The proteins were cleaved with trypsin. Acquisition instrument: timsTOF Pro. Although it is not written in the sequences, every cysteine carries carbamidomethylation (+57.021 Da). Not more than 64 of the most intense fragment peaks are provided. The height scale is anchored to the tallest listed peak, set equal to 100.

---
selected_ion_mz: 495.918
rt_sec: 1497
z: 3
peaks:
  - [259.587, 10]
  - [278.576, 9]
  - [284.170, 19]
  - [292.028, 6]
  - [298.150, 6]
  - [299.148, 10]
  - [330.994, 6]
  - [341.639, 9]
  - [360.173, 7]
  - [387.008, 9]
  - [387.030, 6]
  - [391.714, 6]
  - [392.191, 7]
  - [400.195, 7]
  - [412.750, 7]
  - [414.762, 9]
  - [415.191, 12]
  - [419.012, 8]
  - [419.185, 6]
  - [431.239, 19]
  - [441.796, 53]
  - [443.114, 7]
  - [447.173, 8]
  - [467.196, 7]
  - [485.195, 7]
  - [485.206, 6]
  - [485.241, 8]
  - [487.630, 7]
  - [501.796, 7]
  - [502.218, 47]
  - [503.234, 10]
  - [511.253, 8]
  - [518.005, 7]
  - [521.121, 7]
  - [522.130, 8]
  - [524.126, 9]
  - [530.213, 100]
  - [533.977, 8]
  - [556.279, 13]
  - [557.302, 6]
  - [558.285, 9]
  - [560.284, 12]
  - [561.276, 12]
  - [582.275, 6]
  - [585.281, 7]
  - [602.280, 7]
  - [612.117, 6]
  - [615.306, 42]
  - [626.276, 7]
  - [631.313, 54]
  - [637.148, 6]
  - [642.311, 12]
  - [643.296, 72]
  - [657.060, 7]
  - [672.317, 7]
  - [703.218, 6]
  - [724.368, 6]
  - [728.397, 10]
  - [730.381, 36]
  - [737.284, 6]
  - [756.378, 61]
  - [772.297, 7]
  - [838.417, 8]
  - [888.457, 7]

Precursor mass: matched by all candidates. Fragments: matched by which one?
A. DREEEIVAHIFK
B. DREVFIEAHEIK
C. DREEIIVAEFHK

DREEIIVAEFHK (C). How many b and y ions match? 1 for A, 0 for B and 8 for C.

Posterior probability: 90%
Identified fragments:
284.170: y2
415.191: internal REE
431.239: y3
485.206: internal AEFH
502.218: a4
530.213: b4
560.284: y4
615.306: a5
626.276: b5-NH3
631.313: y5
643.296: b5
730.381: y6
756.378: b6
838.417: b7-NH3